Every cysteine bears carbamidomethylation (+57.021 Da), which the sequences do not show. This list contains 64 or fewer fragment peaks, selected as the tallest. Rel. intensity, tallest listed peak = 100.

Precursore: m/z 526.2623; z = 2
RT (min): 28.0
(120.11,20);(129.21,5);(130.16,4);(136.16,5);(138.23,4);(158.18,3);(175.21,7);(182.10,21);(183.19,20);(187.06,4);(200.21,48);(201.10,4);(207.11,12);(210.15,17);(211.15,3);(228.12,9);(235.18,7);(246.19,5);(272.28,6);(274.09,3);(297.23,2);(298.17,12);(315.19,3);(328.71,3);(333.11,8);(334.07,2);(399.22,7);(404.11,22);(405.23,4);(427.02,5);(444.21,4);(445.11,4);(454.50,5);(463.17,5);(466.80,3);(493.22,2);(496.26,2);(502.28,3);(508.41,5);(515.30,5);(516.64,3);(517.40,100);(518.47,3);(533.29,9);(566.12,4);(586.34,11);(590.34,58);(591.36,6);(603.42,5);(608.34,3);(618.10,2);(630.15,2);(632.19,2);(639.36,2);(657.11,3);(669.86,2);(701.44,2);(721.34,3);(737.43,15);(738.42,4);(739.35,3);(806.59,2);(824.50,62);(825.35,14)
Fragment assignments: {"175.21": "y1", "246.19": "y2", "333.11": "y3", "404.11": "y4", "533.29": "y5", "590.34": "y6", "737.43": "y7", "824.50": "y8", "228.12": "b2", "158.18": "y1-NH3", "515.30": "y5-H2O", "210.15": "b2-H2O", "297.23": "b3-H2O", "298.17": "b3-NH3", "444.21": "b4-H2O", "502.28": "b5-NH3", "701.44": "b7-H2O", "200.21": "a2", "517.40": "precursor-H2O²⁺", "120.11": "immonium F", "405.23": "y4 iso1", "591.36": "y6 iso1", "738.42": "y7 iso1", "825.35": "y8 iso1"}
Top candidate: QVSFGEASAR [very strong]
Formula: C44H70N14O16
Monoisotopic mass: 1050.5094 Da
Intensity explained: 69%
Bonds covered: 8 of 9

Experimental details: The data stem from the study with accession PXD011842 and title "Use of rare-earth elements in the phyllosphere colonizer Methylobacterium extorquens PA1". Organism: Methylorubrum extorquens PA1. Sample conditions: strain: PA1; material: bacterial cells. The protease here was trypsin. Fragment spectra were generated by HCD and measured on Orbitrap Fusion. Fragment tolerance: 0.5 m/z.